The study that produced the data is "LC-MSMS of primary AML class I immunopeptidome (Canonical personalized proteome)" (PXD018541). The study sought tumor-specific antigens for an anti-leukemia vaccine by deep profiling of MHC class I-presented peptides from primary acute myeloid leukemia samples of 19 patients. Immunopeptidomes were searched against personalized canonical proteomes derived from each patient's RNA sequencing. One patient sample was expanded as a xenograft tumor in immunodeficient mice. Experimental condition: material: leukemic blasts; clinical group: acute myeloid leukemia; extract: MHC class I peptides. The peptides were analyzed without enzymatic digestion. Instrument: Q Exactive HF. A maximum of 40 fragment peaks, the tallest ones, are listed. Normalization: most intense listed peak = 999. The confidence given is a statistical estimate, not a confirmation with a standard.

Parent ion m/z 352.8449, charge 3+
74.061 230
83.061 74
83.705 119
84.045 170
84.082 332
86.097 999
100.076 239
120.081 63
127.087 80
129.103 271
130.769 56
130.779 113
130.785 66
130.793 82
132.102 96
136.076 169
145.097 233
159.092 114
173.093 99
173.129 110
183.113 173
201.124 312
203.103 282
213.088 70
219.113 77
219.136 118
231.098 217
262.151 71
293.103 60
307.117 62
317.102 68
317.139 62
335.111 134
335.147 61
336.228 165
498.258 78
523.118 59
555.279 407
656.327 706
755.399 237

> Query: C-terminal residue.
Tryptophan, i.e. W.

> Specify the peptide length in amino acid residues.
Number of residues: 9.

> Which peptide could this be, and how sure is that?
ATEVTGHRW
Conf.: 99%
Not ruled out: n/a

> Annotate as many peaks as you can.
| m/z | ion |
|---|---|
| 74.061 | immonium T |
| 84.045 | immonium E-H2O |
| 145.097 | a2 |
| 159.092 | immonium W |
| 173.093 | b2 |
| 498.258 | y3 |
| 555.279 | y4 |
| 656.327 | y5 |
| 755.399 | y6 |

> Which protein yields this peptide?
Basigin (BSG, P35613), residues 163 to 171.